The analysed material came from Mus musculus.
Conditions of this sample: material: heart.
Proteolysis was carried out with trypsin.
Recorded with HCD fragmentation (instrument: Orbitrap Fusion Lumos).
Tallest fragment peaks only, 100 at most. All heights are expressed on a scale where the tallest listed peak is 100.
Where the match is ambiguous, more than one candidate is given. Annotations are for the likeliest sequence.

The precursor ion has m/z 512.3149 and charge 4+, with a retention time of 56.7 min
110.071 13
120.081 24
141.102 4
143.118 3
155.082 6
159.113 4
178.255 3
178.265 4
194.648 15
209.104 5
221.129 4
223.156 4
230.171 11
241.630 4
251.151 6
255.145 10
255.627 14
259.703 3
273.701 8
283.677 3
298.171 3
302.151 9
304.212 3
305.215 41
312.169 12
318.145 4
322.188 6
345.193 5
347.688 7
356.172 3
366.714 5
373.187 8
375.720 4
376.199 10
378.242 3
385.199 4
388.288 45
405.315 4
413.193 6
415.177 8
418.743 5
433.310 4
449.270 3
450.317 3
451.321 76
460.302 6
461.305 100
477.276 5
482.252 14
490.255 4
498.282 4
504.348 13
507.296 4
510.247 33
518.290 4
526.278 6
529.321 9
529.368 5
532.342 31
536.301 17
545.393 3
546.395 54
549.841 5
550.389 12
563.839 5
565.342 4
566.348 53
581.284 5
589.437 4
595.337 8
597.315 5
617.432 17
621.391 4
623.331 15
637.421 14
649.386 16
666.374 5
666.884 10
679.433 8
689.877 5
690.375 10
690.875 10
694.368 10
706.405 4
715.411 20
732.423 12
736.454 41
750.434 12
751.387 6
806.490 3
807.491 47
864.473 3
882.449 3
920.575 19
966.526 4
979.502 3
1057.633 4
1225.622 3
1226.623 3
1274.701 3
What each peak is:
* 451.321 = y1
* 546.395 = b2
* 566.348 = y2
* 807.491 = y5
* 736.454 = y4
* 305.215 = cleaved tag
* 510.247 = int. PGFAH
* 120.081 = immonium F
* 715.411 = y11++
* 920.575 = y6
* 617.432 = b3
* 623.331 = int. PGFAHL
* 110.071 = immonium H
* 666.884 = y10++
* 529.321 = y7++
* 302.151 = int. PGF
* 679.433 = y3
* 373.187 = int. APGF
* 273.701 = b2++
* 413.193 = int. GFAH
* 322.188 = int. AHL
* 529.368 = b2-NH3
* 477.276 = y11+++
* 563.839 = b8++
* 589.437 = a3
* 706.405 = y11-H2O++
* 1057.633 = y7
* 433.310 = y1-H2O
* 283.677 = y2++
* 356.172 = int. FAH
Best candidate: IK[TMTpro]APGFAHLAGLDK[TMTpro], very high, 99%
Molecular formula: C83[13C]14H158N20[15N]4O23
Theoretical neutral mass: 2045.2283 Da
Precursor error: +1.1 ppm
Share of listed intensity explained: 48%
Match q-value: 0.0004
Source protein: NADH dehydrogenase [ubiquinone] iron-sulfur protein 2, mitochondrial (Ndufs2, Q91WD5)
Protein's organism: Mus musculus
Measured neutral mass: 2045.230 Da